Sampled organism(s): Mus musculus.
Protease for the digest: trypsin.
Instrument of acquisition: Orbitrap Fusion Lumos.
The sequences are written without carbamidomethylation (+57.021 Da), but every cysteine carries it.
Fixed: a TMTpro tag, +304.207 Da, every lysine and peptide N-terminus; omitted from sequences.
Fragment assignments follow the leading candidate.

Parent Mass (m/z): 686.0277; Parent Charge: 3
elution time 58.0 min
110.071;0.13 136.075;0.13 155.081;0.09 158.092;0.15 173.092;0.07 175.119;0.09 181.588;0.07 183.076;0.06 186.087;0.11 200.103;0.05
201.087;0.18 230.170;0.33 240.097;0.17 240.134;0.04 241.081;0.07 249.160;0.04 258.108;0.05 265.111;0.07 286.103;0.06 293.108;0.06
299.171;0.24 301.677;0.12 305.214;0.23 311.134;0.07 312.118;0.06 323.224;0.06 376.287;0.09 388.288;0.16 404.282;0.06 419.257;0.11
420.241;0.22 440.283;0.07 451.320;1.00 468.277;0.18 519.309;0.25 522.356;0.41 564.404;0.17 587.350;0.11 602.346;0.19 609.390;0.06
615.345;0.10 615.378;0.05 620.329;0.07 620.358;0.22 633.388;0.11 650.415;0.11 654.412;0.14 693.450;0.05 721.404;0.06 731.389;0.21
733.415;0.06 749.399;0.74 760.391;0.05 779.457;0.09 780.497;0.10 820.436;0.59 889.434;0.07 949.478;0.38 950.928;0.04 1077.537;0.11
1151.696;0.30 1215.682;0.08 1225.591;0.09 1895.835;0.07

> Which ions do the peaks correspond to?
451.320 → y1+ +K
522.356 → y2+ +A
650.415 → y3+ +Q
779.457 → y4+ +E
420.241 → b1+ +D
519.309 → b2+ +V
620.358 → b3+ +T
749.399 → b4+ +E
820.436 → b5+ +A
949.478 → b6+ +E
1077.537 → b7+ +Q
633.388 → y3-NH3+
602.346 → b3-H2O+
731.389 → b4-H2O+
721.404 → a4+
173.092 → internal-EA-CO
183.076 → internal-EA-H2O
200.103 → internal-QA
201.087 → internal-EA
240.097 → internal-EQ-H2O
258.108 → internal-EQ
305.214 → cleaved tag

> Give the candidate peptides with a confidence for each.
1. DVTEAEQAEEQAK (very high)